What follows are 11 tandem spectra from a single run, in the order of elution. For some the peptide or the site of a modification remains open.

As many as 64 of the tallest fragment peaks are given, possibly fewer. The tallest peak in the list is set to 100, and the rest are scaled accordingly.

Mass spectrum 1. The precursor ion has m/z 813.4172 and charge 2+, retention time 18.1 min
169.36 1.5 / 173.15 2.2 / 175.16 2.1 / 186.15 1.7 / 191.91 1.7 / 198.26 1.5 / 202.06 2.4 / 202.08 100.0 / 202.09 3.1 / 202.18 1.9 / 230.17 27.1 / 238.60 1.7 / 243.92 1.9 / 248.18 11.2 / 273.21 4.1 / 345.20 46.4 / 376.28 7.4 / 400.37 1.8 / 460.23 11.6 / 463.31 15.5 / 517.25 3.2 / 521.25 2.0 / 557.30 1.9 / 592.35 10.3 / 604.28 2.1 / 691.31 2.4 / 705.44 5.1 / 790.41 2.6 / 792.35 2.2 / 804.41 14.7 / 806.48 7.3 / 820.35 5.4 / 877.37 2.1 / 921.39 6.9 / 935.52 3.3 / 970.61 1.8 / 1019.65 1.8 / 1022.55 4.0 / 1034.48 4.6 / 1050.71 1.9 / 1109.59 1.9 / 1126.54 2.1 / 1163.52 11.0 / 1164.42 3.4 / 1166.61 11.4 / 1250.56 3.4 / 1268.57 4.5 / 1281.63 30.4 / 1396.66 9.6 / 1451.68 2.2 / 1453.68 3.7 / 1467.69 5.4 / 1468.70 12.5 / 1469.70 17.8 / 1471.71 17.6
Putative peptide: (tmt)-N(deam)DGSSETIESK(tmt) (confidence 0.99)
Intensity explained: 51%; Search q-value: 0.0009; Residues whose order the peaks leave open: none
Labelled peaks: 230.17 (whole tag) | 345.20 (b1) | 376.28 (y1) | 460.23 (b2) | 463.31 (y2) | 517.25 (b3) | 592.35 (y3) | 604.28 (b4) | 691.31 (b5) | 705.44 (y4) | 792.35 (a6) | 804.41 (prec-18^2) | 806.48 (y5) | 820.35 (b6) | 921.39 (b7) | 935.52 (y6) | 1022.55 (y7) | 1034.48 (b8) | 1109.59 (y8) | 1163.52 (b9) | 1166.61 (y9) | 1250.56 (b10) | 1281.63 (y10)

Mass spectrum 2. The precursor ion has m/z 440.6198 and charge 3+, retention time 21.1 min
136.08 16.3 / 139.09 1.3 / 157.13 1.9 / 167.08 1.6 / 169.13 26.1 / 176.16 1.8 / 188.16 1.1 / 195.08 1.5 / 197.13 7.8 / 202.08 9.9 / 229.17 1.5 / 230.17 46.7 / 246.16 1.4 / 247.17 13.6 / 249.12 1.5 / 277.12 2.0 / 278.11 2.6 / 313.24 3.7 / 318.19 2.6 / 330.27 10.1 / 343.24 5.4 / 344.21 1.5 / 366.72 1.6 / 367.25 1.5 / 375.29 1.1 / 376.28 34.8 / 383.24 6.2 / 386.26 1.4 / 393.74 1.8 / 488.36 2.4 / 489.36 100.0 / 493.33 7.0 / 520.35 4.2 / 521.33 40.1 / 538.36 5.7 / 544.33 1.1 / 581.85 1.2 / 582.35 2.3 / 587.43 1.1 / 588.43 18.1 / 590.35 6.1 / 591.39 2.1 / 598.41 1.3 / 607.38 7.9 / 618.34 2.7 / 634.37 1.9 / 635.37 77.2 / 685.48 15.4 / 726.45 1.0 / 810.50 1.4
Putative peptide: K(tmt)YNPVLK(tmt) (confidence 0.75)
Labelled peaks: 136.08 (immonium Y) | 169.13 (PV-28 internal) | 197.13 (PV internal) | 229.17 (y4^3) | 230.17 (whole tag) | 278.11 (YN internal) | 318.19 (b3^2) | 330.27 (a1) | 343.24 (y4^2) | 366.72 (b4^2) | 376.28 (y1) | 489.36 (y2) | 493.33 (a2) | 521.33 (b2) | 588.43 (y3) | 607.38 (a3) | 618.34 (b3-17) | 635.37 (b3) | 685.48 (y4)

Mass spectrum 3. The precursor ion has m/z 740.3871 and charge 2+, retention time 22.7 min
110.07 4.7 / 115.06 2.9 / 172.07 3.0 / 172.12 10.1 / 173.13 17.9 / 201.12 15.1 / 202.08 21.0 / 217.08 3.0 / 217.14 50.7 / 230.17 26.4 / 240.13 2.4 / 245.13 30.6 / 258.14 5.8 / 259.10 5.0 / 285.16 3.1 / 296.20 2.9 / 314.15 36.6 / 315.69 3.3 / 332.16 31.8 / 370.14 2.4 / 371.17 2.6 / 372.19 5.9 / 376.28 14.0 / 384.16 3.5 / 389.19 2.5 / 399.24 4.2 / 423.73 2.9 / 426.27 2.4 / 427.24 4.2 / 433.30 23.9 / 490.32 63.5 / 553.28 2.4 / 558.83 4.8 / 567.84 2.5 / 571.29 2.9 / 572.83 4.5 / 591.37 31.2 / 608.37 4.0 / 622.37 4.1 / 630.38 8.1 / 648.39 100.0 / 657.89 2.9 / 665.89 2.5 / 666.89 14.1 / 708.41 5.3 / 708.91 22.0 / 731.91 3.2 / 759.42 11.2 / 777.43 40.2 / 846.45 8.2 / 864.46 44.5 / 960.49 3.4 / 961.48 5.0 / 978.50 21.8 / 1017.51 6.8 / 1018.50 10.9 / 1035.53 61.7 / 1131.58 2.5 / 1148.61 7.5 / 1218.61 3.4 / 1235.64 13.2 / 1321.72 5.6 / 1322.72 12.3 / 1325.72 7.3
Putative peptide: MLSLGNSEGTGGK(tmt) (confidence 0.99)
Intensity explained: 82%; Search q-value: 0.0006; Residues whose order the peaks leave open: M1-L2
Labelled peaks: 172.07 (GN internal) | 173.13 (LS-28 internal) | 201.12 (LS internal) | 217.08 (SE internal) | 217.14 (a2) | 230.17 (whole tag) | 240.13 (SLG-18 internal) | 245.13 (b2) | 258.14 (SLG internal) | 259.10 (GNS internal) | 285.16 (LGN internal) | 314.15 (b3-18) | 332.16 (b3) | 372.19 (SLGN internal) | 376.28 (y1) | 423.73 (y7-18^2) | 427.24 (b4-18) | 433.30 (y2) | 490.32 (y3) | 591.37 (y4) | 630.38 (y5-18) | 648.39 (y5) | 759.42 (y6-18) | 777.43 (y6) | 846.45 (y7-18) | 864.46 (y7) | 960.49 (y8-18) | 961.48 (y8-17) | 978.50 (y8) | 1017.51 (y9-18) | 1018.50 (y9-17) | 1035.53 (y9) | 1131.58 (y10-17) | 1148.61 (y10) | 1218.61 (y11-17) | 1235.64 (y11)

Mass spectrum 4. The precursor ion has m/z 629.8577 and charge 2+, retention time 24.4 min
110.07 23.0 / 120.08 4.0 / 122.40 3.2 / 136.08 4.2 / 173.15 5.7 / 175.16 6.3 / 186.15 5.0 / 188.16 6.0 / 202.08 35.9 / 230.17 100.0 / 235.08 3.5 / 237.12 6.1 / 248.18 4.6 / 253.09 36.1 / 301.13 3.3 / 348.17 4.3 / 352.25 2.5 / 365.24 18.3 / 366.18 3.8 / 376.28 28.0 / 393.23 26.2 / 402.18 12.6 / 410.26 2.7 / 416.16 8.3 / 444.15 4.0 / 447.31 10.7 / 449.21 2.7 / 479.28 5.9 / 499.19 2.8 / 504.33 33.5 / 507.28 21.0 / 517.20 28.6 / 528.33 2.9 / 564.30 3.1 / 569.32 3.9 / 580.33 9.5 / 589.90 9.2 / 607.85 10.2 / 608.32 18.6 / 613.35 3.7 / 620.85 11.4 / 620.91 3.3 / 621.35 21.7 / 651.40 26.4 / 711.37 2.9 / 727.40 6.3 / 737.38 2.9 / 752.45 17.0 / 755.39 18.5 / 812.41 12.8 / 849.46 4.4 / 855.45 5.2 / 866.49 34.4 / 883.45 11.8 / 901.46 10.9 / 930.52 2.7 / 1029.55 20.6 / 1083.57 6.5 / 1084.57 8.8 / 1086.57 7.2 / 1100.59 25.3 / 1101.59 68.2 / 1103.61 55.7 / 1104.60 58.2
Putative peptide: (tmt)-YNTFGAK(tmt) (confidence 0.90)
Intensity explained: 47%; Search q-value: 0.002; Residues whose order the peaks leave open: none
Labelled peaks: 120.08 (immonium F) | 136.08 (immonium Y) | 230.17 (whole tag) | 365.24 (a1) | 376.28 (y1) | 393.23 (b1) | 447.31 (y2) | 479.28 (a2) | 504.33 (y3) | 507.28 (b2) | 580.33 (a3) | 608.32 (b3) | 620.85 (prec-18^2) | 621.35 (prec-17^2) | 651.40 (y4) | 727.40 (a4) | 737.38 (b4-18) | 752.45 (y5) | 755.39 (b4) | 812.41 (b5) | 849.46 (y6-17) | 855.45 (a6) | 866.49 (y6) | 883.45 (b6)

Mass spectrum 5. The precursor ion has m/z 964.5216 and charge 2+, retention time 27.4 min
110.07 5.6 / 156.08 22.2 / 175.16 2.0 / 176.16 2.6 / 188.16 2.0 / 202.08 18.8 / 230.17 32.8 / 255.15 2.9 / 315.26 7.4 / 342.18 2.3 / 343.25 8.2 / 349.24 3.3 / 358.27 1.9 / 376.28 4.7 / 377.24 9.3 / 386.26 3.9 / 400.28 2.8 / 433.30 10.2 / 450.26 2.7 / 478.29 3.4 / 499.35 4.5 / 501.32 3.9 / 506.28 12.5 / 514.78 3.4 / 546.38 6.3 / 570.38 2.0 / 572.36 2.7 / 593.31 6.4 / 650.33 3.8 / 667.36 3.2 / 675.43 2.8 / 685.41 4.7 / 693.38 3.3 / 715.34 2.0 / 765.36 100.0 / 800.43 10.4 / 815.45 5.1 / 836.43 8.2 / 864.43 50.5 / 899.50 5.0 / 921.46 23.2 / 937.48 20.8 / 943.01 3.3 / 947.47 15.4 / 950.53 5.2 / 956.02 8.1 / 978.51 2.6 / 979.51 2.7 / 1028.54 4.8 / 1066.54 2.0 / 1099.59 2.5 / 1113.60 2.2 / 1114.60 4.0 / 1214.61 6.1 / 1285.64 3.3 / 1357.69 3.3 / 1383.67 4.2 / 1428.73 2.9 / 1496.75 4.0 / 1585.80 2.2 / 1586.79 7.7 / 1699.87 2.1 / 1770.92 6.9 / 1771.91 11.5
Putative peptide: (tmt)-IGTANEYSSTEIGK(tmt) (confidence 0.90)
Intensity explained: 19%; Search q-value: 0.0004; Residues whose order the peaks leave open: N5-E6, S8-T10
Labelled peaks: 230.17 (whole tag) | 315.26 (a1) | 343.25 (b1) | 358.27 (y1-18) | 376.28 (y1) | 400.28 (b2) | 433.30 (y2) | 501.32 (b3) | 546.38 (y3) | 572.36 (b4) | 675.43 (y4) | 815.45 (b6) | 950.53 (y7) | 978.51 (b7) | 979.51 (b7 isotope) | 1113.60 (y8) | 1585.80 (y13)

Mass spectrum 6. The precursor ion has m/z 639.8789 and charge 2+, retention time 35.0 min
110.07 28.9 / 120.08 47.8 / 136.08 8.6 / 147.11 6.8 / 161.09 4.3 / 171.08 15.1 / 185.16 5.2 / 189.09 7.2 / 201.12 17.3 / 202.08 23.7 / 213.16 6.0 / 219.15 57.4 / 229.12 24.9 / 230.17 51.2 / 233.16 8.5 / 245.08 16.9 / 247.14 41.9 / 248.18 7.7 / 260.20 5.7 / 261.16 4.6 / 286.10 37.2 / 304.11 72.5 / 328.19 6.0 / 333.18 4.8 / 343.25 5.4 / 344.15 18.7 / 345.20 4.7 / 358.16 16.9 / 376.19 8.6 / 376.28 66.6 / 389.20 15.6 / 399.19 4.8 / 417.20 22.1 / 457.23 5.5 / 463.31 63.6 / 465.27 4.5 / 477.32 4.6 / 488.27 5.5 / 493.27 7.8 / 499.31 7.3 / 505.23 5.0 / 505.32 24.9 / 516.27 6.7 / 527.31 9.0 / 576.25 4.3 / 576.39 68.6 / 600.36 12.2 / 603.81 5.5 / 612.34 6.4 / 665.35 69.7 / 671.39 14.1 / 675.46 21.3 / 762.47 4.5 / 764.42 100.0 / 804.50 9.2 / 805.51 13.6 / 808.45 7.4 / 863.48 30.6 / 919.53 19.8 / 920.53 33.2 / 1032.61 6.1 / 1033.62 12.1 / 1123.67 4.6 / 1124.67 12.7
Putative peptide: VFIDEVLSK(tmt) (confidence 0.99)
Intensity explained: 40%; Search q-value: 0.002; Residues whose order the peaks leave open: V1-F2
Labelled peaks: 120.08 (immonium F) | 219.15 (a2) | 230.17 (whole tag) | 247.14 (b2) | 344.15 (DEV internal) | 358.16 (IDE internal) | 376.19 (FID internal) | 376.28 (y1) | 457.23 (IDEV internal) | 463.31 (y2) | 505.23 (FIDE internal) | 576.39 (y3) | 675.46 (y4) | 804.50 (y5) | 919.53 (y6) | 1032.61 (y7)

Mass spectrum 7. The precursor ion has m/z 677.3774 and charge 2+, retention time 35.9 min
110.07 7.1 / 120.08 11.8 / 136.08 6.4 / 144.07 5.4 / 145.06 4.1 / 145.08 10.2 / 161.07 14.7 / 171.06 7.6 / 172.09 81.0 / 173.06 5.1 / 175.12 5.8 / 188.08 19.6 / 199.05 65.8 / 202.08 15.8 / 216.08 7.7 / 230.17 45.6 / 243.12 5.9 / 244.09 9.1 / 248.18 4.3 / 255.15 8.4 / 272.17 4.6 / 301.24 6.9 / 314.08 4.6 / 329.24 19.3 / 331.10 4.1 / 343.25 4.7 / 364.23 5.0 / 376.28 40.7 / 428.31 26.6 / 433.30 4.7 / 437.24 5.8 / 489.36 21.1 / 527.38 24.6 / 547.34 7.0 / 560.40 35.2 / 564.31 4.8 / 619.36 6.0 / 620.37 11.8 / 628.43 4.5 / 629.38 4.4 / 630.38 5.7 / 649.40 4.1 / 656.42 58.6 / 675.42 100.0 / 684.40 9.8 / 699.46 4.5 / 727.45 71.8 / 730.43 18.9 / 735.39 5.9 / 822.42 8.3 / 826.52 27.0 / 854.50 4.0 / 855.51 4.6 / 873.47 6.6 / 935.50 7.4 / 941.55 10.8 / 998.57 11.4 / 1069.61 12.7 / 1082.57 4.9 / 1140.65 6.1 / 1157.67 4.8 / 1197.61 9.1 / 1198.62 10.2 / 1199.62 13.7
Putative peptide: (tmt)-TQFESLFPR (confidence 0.55)
Labelled peaks: 120.08 (immonium F) | 175.12 (y1) | 230.17 (whole tag) | 255.15 (y2-17) | 272.17 (y2) | 619.36 (y5) | 735.39 (b4) | 822.42 (b5) | 935.50 (b6) | 1082.57 (b7)

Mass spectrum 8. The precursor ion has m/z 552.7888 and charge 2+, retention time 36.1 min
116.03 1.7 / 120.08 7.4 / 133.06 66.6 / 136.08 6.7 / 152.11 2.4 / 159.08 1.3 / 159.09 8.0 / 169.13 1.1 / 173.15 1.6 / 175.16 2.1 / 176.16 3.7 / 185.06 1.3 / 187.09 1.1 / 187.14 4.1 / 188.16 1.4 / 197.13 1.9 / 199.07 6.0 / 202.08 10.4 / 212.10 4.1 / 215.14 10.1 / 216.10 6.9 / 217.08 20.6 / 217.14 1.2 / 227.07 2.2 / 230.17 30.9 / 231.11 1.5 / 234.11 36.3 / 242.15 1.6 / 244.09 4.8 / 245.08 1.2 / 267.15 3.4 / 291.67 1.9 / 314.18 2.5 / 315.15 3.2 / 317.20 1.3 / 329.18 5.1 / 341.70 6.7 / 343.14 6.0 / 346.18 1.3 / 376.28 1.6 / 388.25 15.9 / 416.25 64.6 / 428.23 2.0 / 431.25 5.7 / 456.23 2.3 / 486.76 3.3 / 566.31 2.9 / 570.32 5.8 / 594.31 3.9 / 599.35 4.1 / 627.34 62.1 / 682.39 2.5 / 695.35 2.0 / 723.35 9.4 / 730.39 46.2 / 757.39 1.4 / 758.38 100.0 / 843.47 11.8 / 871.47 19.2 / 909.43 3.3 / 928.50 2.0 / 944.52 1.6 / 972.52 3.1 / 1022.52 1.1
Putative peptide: (tmt)-WPGGMLTN (confidence 0.99)
Intensity explained: 82%; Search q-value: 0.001; Residues whose order the peaks leave open: P2-G3
Labelled peaks: 116.03 (y1-17) | 133.06 (y1) | 159.09 (immonium W) | 187.14 (LT-28 internal) | 197.13 (LT-18 internal) | 212.10 (PGG internal) | 215.14 (LT internal) | 216.10 (y2-18) | 217.08 (y2-17) | 230.17 (whole tag) | 234.11 (y2) | 329.18 (y3-18) | 343.14 (PGGM internal) | 346.18 (MLT internal) | 388.25 (a1) | 416.25 (b1) | 456.23 (PGGML internal) | 570.32 (b3) | 599.35 (a4) | 627.34 (b4) | 730.39 (a5) | 758.38 (b5) | 843.47 (a6) | 871.47 (b6) | 944.52 (a7) | 972.52 (b7)

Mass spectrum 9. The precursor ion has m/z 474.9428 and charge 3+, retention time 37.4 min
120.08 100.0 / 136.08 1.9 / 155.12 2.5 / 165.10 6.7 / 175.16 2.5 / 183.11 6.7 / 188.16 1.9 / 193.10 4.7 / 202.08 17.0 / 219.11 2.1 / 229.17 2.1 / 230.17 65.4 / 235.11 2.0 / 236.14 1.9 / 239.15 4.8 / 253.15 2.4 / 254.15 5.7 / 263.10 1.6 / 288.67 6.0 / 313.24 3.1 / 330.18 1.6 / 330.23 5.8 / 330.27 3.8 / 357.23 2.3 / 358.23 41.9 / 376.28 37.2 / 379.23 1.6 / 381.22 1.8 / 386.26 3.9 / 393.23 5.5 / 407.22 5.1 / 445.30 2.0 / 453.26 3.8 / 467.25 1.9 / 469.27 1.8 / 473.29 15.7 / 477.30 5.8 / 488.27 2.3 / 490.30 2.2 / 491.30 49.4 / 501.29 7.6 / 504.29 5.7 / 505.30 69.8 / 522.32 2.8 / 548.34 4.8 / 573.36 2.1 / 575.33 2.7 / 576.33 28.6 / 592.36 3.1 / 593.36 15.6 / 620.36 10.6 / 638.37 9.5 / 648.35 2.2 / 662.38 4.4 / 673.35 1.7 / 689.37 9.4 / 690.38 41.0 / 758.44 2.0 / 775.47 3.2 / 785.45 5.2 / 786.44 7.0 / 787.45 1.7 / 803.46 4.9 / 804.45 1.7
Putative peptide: (tmt)-QFANLFD(-h2o)K(tmt) (confidence 0.50)
Labelled peaks: 120.08 (immonium F) | 219.11 (FA internal) | 230.17 (whole tag) | 330.23 (a1) | 358.23 (b1) | 376.28 (y1) | 469.27 (prec-17^3) | 473.29 (y2) | 477.30 (a2) | 488.27 (b2-17) | 505.30 (b2) | 548.34 (a3) | 576.33 (b3) | 620.36 (y3) | 662.38 (a4) | 673.35 (b4-17) | 690.38 (b4) | 775.47 (a5) | 785.45 (b5-18) | 786.44 (b5-17) | 803.46 (b5)

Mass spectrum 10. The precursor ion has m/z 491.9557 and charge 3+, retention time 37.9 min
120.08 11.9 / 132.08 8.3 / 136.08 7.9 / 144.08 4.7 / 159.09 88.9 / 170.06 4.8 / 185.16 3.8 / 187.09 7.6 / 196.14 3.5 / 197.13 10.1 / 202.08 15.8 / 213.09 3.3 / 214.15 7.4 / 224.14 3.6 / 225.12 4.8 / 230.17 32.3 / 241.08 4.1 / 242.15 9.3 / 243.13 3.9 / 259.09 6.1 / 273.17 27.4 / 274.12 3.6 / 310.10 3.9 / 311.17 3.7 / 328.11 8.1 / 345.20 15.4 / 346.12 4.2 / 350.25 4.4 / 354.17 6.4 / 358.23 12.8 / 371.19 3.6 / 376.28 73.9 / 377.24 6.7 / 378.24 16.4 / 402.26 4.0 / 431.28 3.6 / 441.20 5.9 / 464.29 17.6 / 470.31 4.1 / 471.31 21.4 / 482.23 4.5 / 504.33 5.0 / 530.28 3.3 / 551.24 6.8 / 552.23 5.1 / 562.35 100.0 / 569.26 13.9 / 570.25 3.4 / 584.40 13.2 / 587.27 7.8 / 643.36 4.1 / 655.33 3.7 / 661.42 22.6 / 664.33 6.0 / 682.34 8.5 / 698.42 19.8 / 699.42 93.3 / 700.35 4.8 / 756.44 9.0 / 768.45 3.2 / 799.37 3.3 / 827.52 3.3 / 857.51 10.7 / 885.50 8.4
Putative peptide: QIEESLLVWK(tmt) (confidence 0.99)
Intensity explained: 52%; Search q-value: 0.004; Residues whose order the peaks leave open: Q1-I2, E4-S5
Labelled peaks: 159.09 (immonium W) | 214.15 (a2) | 224.14 (b2-18) | 225.12 (b2-17) | 230.17 (whole tag) | 241.08 (EE-18 internal) | 242.15 (b2) | 243.13 (IE internal) | 259.09 (EE internal) | 273.17 (y2-17^2) | 328.11 (EES-18 internal) | 346.12 (EES internal) | 354.17 (b3-17) | 371.19 (b3) | 376.28 (y1) | 482.23 (b4-18) | 562.35 (y2) | 569.26 (b5-18) | 587.27 (b5) | 661.42 (y3) | 682.34 (b6-18) | 700.35 (b6)

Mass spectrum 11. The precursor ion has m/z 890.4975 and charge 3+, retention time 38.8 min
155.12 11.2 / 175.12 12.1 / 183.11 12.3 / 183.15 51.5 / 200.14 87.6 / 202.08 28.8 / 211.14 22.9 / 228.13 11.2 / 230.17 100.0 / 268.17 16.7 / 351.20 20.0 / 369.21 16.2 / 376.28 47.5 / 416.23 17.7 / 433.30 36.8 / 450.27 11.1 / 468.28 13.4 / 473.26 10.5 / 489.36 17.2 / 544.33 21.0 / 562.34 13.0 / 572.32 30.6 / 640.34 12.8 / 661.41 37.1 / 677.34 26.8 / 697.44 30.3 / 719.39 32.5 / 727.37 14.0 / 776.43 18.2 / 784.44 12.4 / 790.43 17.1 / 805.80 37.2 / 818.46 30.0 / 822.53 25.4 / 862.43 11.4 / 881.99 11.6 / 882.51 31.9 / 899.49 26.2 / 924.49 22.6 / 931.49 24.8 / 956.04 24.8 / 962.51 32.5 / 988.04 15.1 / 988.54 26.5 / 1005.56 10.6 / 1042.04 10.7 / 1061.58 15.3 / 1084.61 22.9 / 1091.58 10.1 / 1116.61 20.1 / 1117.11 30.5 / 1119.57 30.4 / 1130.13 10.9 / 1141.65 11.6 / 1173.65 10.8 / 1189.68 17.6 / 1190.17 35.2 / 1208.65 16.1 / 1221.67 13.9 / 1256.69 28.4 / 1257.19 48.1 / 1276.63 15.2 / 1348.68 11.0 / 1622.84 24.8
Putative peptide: NIPLGTVISC(cam)VEM(ox)K(tmt)PGQGAILAR (confidence 0.70)
Labelled peaks: 175.12 (y1) | 200.14 (a2) | 228.13 (b2) | 230.17 (whole tag) | 882.51 (y9) | 899.49 (y15-64^2) | 931.49 (y15^2) | 956.04 (y16-64^2) | 962.51 (b16-18^2) | 988.04 (y16^2) | 988.54 (y16^2 isotope) | 1084.61 (y19-64^2) | 1116.61 (y19^2) | 1117.11 (y19^2 isotope) | 1189.68 (y21-64^2) | 1190.17 (y21-64^2 isotope) | 1221.67 (y21^2)

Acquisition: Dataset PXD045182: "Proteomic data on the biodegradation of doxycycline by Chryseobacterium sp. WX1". The sample originates from Chryseobacterium sp. P567. Sample details: strain: WX1; material: cells; time: 24 h; medium: doxycycline degradation medium. The digesting enzyme was trypsin. Precursors were fragmented using HCD; instrument: Orbitrap Exploris 480.